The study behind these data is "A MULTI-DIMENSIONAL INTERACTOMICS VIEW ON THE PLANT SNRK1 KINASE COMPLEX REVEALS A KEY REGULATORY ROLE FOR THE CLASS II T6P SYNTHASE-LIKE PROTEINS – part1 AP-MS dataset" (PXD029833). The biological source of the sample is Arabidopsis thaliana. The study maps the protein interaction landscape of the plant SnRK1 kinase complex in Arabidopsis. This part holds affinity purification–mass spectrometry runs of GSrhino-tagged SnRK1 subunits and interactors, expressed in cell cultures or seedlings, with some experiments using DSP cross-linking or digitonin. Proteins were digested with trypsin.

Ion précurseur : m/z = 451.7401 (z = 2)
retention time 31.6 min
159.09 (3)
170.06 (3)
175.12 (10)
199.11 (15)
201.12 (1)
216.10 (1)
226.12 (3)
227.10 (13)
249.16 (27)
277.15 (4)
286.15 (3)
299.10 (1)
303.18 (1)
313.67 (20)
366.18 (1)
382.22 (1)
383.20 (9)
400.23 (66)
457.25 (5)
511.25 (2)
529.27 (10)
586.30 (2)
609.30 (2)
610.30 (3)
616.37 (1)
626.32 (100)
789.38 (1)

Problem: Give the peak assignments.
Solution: y1 +R at 175.12, y2 +Q at 303.18, y3 +P at 400.23, y4 +E at 529.27, y5 +P at 626.32, y5(2+) at 313.67, b2 +LY at 277.15, y2-NH3 at 286.15, y3-H2O at 382.22, y3-NH3 at 383.20, y5-NH3 at 609.30, a2 at 249.16, PE-CO internal at 199.11, PQ internal at 226.12, PE internal at 227.10

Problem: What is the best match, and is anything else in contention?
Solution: LYPEPQR (99%)

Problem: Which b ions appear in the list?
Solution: b2.

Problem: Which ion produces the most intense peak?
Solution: The ion y5 accounts for m/z 626.32: the last 5 residues (PEPQR), charge 1+.

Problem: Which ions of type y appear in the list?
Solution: y1, y2, y3, y4 and y5.

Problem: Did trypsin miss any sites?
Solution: Zero missed sites.